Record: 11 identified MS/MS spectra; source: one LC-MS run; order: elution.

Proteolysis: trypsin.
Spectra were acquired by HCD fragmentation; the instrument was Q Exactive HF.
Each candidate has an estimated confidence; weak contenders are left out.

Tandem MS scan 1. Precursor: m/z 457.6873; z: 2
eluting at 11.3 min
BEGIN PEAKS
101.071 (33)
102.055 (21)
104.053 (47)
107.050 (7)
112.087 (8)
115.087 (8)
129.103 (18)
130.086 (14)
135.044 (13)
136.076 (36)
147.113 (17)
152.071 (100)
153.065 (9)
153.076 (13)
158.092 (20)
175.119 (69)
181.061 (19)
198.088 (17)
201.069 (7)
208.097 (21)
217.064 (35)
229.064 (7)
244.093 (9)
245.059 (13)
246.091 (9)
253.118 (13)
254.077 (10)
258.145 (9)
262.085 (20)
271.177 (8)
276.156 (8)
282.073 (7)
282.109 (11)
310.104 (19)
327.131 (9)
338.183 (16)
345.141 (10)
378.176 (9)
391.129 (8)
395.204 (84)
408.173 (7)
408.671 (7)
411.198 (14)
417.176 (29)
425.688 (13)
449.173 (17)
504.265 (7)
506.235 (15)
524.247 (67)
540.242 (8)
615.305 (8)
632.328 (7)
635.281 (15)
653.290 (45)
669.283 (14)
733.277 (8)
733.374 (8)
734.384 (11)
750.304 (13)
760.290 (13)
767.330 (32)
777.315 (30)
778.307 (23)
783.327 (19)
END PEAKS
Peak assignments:
| m/z | ion |
|---|---|
| 395.20 | y3 |
| 175.12 | y1 |
| 524.25 | y4 |
| 104.05 | imm(M) |
| 653.29 | y5 |
| 136.08 | imm(Y) |
| 767.33 | y6 |
| 102.06 | imm(E) |
| 262.09 | b2 |
| 158.09 | y1-NH3 |
| 198.09 | b2-CH4SO |
| 449.17 | prec-NH3^2 |
| 338.18 | y2 |
| 506.24 | y4-H2O |
| 635.28 | y5-H2O |
| 425.69 | prec-CH4SO^2 |
| 750.30 | y6-NH3 |
| 245.06 | b2-NH3 |
| 327.13 | b3-CH4SO |
| 378.18 | y3-NH3 |
| 244.09 | internal NE |
| 391.13 | b3 |
| 112.09 | imm(R-NH3) |
Plausible peptides: {"M[+15.9949]NEEGYR": "secure, 99%"}
Formula: C36H55N11O15S | Theoretical neutral mass: 913.3600 Da | Matched intensity: 49% | Observed mass: 913.360 Da

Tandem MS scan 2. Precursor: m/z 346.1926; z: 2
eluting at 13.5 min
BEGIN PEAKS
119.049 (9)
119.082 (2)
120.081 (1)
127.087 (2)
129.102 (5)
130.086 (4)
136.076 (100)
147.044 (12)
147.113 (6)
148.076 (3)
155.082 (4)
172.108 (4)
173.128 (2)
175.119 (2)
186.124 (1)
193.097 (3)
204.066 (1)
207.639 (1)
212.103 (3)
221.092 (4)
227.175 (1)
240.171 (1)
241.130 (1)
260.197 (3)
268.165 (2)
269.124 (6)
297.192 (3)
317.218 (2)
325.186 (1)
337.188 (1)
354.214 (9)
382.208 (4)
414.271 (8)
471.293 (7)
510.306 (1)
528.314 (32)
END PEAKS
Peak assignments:
| m/z | ion |
|---|---|
| 136.08 | imm(Y) |
| 528.31 | y6 |
| 414.27 | y4 |
| 471.29 | y5 |
| 147.11 | y1 |
| 269.12 | internal GGPG |
| 129.10 | y1-H2O |
| 155.08 | internal GP |
| 221.09 | b2 |
| 130.09 | y1-NH3 |
| 193.10 | a2 |
| 212.10 | internal GGP |
| 260.20 | y2 |
| 317.22 | y3 |
| 268.17 | internal PGL |
| 127.09 | internal GP-CO |
| 207.64 | y4^2 |
| 337.19 | prec-H2O^2 |
| 325.19 | internal GPGL |
Plausible peptides: {"YGGPGLK": "secure, 99%"}
Formula: C32H50N8O9 | Theoretical neutral mass: 690.3701 Da | Matched intensity: 77% | Observed mass: 690.371 Da

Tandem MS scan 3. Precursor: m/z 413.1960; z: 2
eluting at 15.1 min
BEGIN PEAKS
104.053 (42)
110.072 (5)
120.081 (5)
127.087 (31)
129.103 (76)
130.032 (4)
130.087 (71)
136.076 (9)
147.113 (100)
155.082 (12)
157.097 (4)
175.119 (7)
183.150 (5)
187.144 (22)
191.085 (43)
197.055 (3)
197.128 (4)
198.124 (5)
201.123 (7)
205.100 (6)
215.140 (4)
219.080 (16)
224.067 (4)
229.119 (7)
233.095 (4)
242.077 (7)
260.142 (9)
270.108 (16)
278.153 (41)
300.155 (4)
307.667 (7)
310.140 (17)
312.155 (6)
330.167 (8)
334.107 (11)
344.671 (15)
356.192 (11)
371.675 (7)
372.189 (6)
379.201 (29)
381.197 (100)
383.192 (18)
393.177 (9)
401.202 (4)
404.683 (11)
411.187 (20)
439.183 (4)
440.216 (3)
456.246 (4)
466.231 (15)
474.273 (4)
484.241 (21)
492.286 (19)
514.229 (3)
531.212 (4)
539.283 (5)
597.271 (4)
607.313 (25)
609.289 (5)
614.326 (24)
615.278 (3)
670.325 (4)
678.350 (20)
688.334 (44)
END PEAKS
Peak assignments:
| m/z | ion |
|---|---|
| 381.20 | prec-CH4SO^2 |
| 147.11 | y1 |
| 129.10 | y1-H2O |
| 130.09 | y1-NH3 |
| 191.09 | a2 |
| 104.05 | imm(M) |
| 278.15 | y2 |
| 379.20 | y3 |
| 607.31 | y5 |
| 187.14 | internal LT-CO |
| 484.24 | b5-CH4SO |
| 678.35 | y6 |
| 492.29 | y4 |
| 383.19 | b4-CH4SO |
| 219.08 | b2 |
| 270.11 | b3-CH4SO |
| 155.08 | b2-CH4SO |
| 404.68 | prec-NH3^2 |
| 334.11 | b3 |
| 260.14 | y2-H2O |
| 330.17 | internal DLT |
| 201.12 | internal DL-CO |
| 229.12 | internal DL |
| 205.10 | internal TM-CO |
| 312.16 | internal DLT-H2O |
| 197.13 | internal LT-H2O |
| 474.27 | y4-H2O |
| 233.10 | internal TM |
| 401.20 | internal ADLT |
| 215.14 | internal LT |
| 300.16 | internal ADL |
| 615.28 | b6-CH4SO |
Plausible peptides: {"M[+15.9949]ADLTMK": "secure, 99%"}
Formula: C33H60N8O12S2 | Theoretical neutral mass: 824.3772 Da | Matched intensity: 72% | Observed mass: 824.377 Da

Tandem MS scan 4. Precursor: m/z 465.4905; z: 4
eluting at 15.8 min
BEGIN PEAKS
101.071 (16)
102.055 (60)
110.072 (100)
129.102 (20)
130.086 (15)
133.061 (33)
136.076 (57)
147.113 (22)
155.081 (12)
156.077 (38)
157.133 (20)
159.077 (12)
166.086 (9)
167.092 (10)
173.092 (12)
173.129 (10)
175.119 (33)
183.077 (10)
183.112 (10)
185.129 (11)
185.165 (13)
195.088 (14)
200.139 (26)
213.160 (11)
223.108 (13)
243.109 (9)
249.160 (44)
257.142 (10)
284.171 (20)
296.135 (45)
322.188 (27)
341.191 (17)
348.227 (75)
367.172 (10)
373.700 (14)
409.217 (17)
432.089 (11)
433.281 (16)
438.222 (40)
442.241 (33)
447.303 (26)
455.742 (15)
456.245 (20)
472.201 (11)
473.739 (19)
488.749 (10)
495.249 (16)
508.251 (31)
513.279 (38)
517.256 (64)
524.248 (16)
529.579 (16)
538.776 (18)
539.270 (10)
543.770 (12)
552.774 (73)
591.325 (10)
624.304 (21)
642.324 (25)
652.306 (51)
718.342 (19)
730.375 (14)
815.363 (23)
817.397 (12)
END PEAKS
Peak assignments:
| m/z | ion |
|---|---|
| 110.07 | imm(H) |
| 552.77 | b11^2 |
| 517.26 | b10^2 |
| 102.06 | imm(E) |
| 296.14 | b3 |
| 438.22 | b8^2 |
| 513.28 | y5 |
| 442.24 | y4 |
| 508.25 | b10-H2O^2 |
| 642.32 | y6 |
| 147.11 | y1 |
| 624.30 | y6-H2O |
| 157.13 | internal AI-CO |
| 284.17 | y2 |
| 129.10 | y1-H2O |
| 341.19 | y3 |
| 409.22 | b4 |
| 130.09 | y1-NH3 |
| 373.70 | b7^2 |
| 195.09 | internal GH |
| 159.08 | b2 |
| 155.08 | internal AT-H2O |
| 543.77 | b11-H2O^2 |
| 173.09 | internal AT |
| 185.13 | internal AI |
| 591.33 | b6-H2O |
| 488.75 | b9^2 |
| 367.17 | internal ATGH |
| 257.14 | y5^2 |
| 167.09 | internal GH-CO |
Plausible peptides: {"TGHISIHETGAIEATGHK": "secure, 99%"}
Formula: C79H127N25O27 | Theoretical neutral mass: 1857.9333 Da | Matched intensity: 52% | Observed mass: 1857.933 Da

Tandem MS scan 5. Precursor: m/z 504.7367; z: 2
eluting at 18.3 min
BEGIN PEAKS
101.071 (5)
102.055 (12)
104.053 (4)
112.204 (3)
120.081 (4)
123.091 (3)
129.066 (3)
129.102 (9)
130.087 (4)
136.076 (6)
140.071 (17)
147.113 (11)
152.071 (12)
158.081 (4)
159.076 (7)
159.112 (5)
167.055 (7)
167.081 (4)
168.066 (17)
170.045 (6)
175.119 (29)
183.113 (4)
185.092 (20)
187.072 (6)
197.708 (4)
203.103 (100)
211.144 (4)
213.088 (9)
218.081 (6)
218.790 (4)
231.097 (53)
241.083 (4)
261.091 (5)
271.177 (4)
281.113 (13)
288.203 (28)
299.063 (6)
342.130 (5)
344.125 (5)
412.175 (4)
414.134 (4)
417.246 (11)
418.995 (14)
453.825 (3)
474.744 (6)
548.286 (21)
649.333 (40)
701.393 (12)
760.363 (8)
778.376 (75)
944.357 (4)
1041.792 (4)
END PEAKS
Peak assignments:
| m/z | ion |
|---|---|
| 203.10 | a2 |
| 778.38 | y6 |
| 231.10 | b2 |
| 649.33 | y5 |
| 175.12 | y1 |
| 288.20 | y2 |
| 548.29 | y4 |
| 102.06 | imm(E) |
| 417.25 | y3 |
| 213.09 | b2-H2O |
| 760.36 | y6-H2O |
| 342.13 | b3-H2O |
| 261.09 | internal ME |
| 104.05 | imm(M) |
| 271.18 | y2-NH3 |
Plausible peptides: {"TEETMEIR": "secure, 99%"}
Formula: C40H69N11O17S | Theoretical neutral mass: 1007.4594 Da | Matched intensity: 61% | Observed mass: 1007.459 Da

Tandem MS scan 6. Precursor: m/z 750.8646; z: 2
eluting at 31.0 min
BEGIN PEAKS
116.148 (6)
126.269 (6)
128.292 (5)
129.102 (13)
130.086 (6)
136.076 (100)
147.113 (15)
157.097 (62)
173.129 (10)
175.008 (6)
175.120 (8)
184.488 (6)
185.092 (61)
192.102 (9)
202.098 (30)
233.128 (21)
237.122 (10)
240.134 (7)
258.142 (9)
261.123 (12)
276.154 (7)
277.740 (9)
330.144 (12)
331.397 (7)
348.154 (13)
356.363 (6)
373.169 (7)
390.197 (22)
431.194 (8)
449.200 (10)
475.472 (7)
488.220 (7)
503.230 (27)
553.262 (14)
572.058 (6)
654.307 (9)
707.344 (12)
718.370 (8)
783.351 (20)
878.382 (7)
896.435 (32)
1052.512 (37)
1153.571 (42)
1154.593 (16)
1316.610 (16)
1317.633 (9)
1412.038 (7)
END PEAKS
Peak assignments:
| m/z | ion |
|---|---|
| 136.08 | imm(Y) |
| 157.10 | a2 |
| 185.09 | b2 |
| 1153.57 | y10 |
| 1052.51 | y9 |
| 896.44 | y7 |
| 390.20 | y3 |
| 233.13 | internal PY-CO |
| 783.35 | y6 |
| 147.11 | y1 |
| 553.26 | y4 |
| 129.10 | y1-H2O |
| 348.15 | b3 |
| 330.14 | b3-H2O |
| 707.34 | y12^2 |
| 261.12 | internal PY |
| 449.20 | b4 |
| 258.14 | y2-H2O |
| 654.31 | y5 |
| 718.37 | b7 |
| 431.19 | b4-H2O |
| 373.17 | y3-NH3 |
| 488.22 | b5-H2O |
| 276.15 | y2 |
| 130.09 | y1-NH3 |
Plausible peptides: {"SPYTGVIETYNEK": "secure, 99%"}
Formula: C67H101N15O24 | Theoretical neutral mass: 1499.7144 Da | Matched intensity: 72% | Observed mass: 1499.715 Da

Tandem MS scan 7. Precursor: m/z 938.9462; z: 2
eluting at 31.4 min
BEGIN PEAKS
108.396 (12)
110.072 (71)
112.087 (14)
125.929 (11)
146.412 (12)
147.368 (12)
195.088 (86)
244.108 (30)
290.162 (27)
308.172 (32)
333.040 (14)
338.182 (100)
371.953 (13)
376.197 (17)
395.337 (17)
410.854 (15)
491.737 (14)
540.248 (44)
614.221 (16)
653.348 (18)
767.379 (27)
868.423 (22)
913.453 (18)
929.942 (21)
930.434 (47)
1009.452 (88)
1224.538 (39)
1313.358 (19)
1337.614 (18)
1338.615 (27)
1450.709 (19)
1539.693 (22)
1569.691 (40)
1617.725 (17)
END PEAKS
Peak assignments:
| m/z | ion |
|---|---|
| 338.18 | y2 |
| 1009.45 | y9 |
| 195.09 | b2 |
| 110.07 | imm(H) |
| 930.43 | prec-NH3^2 |
| 540.25 | y4 |
| 1569.69 | y14 |
| 1224.54 | y11 |
| 308.17 | b3 |
| 290.16 | b3-H2O |
| 1338.62 | y12 13C |
| 767.38 | b7 |
| 1539.69 | b15 |
| 868.42 | b8 |
| 929.94 | prec-H2O^2 |
| 653.35 | b6 |
| 1337.61 | y12 |
| 112.09 | imm(R-NH3) |
Plausible peptides: {"HGITMLNTPGTVDSDYR": "secure, 99%"}
Formula: C79H125N23O28S | Theoretical neutral mass: 1875.8785 Da | Matched intensity: 74% | Observed mass: 1875.878 Da

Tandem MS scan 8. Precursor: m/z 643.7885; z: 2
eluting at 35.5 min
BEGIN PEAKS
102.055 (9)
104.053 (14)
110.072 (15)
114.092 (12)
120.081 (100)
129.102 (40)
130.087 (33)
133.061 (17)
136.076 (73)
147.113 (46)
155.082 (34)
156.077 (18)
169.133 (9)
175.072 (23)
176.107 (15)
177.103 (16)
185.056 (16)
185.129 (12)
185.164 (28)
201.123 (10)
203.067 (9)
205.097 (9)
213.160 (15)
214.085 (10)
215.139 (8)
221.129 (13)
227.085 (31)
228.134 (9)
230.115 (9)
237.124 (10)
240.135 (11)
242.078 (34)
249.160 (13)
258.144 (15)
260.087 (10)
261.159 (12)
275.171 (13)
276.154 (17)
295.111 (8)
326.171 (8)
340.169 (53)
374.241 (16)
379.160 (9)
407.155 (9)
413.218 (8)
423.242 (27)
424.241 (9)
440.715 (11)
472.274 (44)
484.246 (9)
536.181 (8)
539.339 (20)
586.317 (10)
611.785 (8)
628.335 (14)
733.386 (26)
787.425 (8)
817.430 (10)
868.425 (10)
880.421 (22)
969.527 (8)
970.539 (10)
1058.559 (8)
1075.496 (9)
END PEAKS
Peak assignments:
| m/z | ion |
|---|---|
| 120.08 | imm(F) |
| 147.11 | y1 |
| 472.27 | y4 |
| 129.10 | y1-H2O |
| 242.08 | b3-H2O |
| 130.09 | y1-NH3 |
| 733.39 | y6 |
| 175.07 | a2 |
| 880.42 | y7 |
| 276.15 | y2 |
| 185.06 | b2-H2O |
| 258.14 | y2-H2O |
| 104.05 | imm(M) |
| 440.72 | y7^2 |
| 586.32 | y5 |
| 260.09 | b3 |
| 203.07 | b2 |
| 379.16 | a4 |
| 102.06 | imm(E) |
| 407.16 | b4 |
| 536.18 | b5-H2O |
| 326.17 | internal PVE |
| 611.79 | prec-CH4SO^2 |
Plausible peptides: {"DSGFM[+15.9949]FNPVEK": "secure, 99%"}
Formula: C57H83N13O19S | Theoretical neutral mass: 1285.5649 Da | Matched intensity: 45% | Observed mass: 1285.562 Da

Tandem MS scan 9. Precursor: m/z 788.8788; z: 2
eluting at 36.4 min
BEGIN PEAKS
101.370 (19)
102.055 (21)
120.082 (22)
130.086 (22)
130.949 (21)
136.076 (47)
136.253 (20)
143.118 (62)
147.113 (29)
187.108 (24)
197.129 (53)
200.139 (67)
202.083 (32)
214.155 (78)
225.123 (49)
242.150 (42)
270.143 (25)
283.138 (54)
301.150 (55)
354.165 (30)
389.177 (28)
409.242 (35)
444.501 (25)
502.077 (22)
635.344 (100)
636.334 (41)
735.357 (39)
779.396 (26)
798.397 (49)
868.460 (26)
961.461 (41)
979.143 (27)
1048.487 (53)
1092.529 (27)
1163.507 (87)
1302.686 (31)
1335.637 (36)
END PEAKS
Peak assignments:
| m/z | ion |
|---|---|
| 635.34 | y5 |
| 1163.51 | y9 |
| 301.15 | b3 |
| 283.14 | b3-H2O |
| 1048.49 | y8 |
| 798.40 | y6 |
| 136.08 | imm(Y) |
| 961.46 | y7 |
| 409.24 | y3 |
| 202.08 | internal SN |
| 147.11 | y1 |
| 187.11 | b2 |
| 130.09 | y1-NH3 |
| 102.06 | imm(E) |
Plausible peptides: {"VSNIDSYYPEYVK": "secure, 99%"}
Formula: C73H105N15O24 | Theoretical neutral mass: 1575.7457 Da | Matched intensity: 44% | Observed mass: 1575.743 Da

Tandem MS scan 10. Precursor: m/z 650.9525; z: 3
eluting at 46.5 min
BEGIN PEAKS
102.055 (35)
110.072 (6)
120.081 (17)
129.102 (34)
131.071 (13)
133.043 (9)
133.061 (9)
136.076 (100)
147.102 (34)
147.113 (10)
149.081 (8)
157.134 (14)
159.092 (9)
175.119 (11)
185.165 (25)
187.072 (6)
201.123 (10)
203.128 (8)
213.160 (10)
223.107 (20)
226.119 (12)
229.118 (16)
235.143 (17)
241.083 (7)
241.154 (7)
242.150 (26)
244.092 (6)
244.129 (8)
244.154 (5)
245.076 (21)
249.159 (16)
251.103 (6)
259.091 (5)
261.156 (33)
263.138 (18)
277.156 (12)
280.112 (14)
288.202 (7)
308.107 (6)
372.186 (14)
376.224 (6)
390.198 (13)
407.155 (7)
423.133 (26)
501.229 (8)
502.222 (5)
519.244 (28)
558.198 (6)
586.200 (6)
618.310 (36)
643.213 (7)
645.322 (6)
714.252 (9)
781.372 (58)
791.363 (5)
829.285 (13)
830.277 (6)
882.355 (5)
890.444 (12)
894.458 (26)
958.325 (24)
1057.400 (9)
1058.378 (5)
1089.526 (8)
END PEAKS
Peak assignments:
| m/z | ion |
|---|---|
| 136.08 | imm(Y) |
| 781.37 | y6 |
| 618.31 | y5 |
| 102.06 | imm(E) |
| 129.10 | y1-H2O |
| 261.16 | y2 |
| 519.24 | y4 |
| 423.13 | b3 |
| 894.46 | y7 |
| 185.17 | internal VL-CO |
| 958.33 | b8 |
| 245.08 | internal DE |
| 263.14 | internal YV |
| 120.08 | imm(F) |
| 235.14 | internal YV-CO |
| 249.16 | internal LY-CO |
| 229.12 | internal EV |
| 280.11 | a2 |
| 372.19 | y3-H2O |
| 390.20 | y3 |
| 829.29 | b7 |
| 277.16 | internal LY |
| 201.12 | internal EV-CO |
| 213.16 | internal VL |
| 147.11 | y1 |
| 1057.40 | b9 |
| 714.25 | b6 |
| 133.04 | a1 |
| 244.13 | y2-NH3 |
| 501.23 | y4-H2O |
| 407.16 | internal DYGA |
| 643.21 | b5 |
| 241.08 | internal EE-H2O |
| 376.22 | internal VLY |
| 586.20 | b4 |
| 558.20 | a4 |
| 187.07 | internal AD |
| 308.11 | b2 |
| 244.09 | internal EN |
| 259.09 | internal EE |
| 502.22 | y4-NH3 |
Plausible peptides: {"C[+57.0215]FDYGADEVLYVEENK": "secure, 99%"}
Formula: C86H123N19O31S | Theoretical neutral mass: 1949.8353 Da | Matched intensity: 75% | Observed mass: 1949.836 Da

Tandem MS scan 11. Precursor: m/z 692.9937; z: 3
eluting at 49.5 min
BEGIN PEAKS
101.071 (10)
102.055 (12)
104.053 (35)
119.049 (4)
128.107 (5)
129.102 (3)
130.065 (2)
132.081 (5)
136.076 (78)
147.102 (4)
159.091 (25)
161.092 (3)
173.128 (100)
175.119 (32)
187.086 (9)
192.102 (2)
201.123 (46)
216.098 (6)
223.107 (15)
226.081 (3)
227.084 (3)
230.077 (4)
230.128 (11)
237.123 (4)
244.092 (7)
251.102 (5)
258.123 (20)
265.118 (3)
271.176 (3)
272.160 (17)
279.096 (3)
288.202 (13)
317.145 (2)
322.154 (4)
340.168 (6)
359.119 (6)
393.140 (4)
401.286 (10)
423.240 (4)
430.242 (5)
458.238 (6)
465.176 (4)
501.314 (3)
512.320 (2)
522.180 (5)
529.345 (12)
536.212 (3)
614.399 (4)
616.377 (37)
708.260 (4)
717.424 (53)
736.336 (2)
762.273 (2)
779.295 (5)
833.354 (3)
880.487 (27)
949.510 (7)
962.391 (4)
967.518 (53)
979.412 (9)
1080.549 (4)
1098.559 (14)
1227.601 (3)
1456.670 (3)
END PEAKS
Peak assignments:
| m/z | ion |
|---|---|
| 173.13 | a2 |
| 136.08 | imm(Y) |
| 967.52 | y8 |
| 717.42 | y6 |
| 201.12 | b2 |
| 616.38 | y5 |
| 104.05 | imm(M) |
| 175.12 | y1 |
| 880.49 | y7 |
| 159.09 | imm(W) |
| 258.12 | internal AW |
| 272.16 | b3 |
| 223.11 | internal SY-CO |
| 1098.56 | y9 |
| 288.20 | y2 |
| 102.06 | imm(E) |
| 529.35 | y4 |
| 230.13 | internal AW-CO |
| 101.07 | imm(Q) |
| 401.29 | y3 |
| 979.41 | b8 |
| 244.09 | internal NE |
| 949.51 | y8-H2O |
| 216.10 | internal SQ |
| 458.24 | b4 |
| 359.12 | internal DNE |
| 522.18 | internal YDNE |
| 430.24 | a4 |
| 251.10 | internal SY |
| 230.08 | internal DN |
| 962.39 | b8-NH3 |
| 465.18 | internal WYD |
| 237.12 | internal YT-CO |
| 393.14 | internal YDN |
| 1080.55 | y9-H2O |
| 279.10 | internal YD |
| 226.08 | internal NE-H2O |
| 1456.67 | y12 |
| 265.12 | internal YT |
| 536.21 | internal AWYD |
| 271.18 | y2-NH3 |
| 1227.60 | y10 |
| 512.32 | y4-NH3 |
| 317.15 | internal TSQ |
Plausible peptides: {"TVAWYDNEMSYTSQLIR": "secure, 99%"}
Formula: C92H137N23O30S | Theoretical neutral mass: 2075.9622 Da | Matched intensity: 90% | Observed mass: 2075.959 Da